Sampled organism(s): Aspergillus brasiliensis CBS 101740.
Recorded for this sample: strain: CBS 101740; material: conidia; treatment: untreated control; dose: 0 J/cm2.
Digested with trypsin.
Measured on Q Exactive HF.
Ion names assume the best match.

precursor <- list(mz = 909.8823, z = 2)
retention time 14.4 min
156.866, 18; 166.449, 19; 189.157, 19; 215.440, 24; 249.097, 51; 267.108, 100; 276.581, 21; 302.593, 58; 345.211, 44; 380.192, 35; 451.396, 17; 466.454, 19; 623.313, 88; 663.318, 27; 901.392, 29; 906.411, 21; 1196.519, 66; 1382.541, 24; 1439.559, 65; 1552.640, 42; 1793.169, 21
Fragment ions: 345.211 is y3 +PTK, 663.318 is y6 +GC(cam)T, 906.411 is y8 +NE, 1382.541 is y12, 1439.559 is y13 +G, 1552.640 is y14 +I, 267.108 is b2 +EH, 380.192 is b3 +I, 249.097 is b2-H2O
Peptide matches:
1) EHIGGC(cam)C(cam)VNEGC(cam)TPTK [90%]
Molecular formula: C71H115N23O27S3 | Calculated monoisotopic mass: 1817.7495 Da | Error: +0.3 ppm | Matched intensity: 51% | Backbone bonds with an ion: 6 of 15 | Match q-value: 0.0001 | From protein: FAD/NAD(P)-binding domain-containing protein (ASPBRDRAFT_56657, A0A1L9UDZ1) | Position in protein: 38-53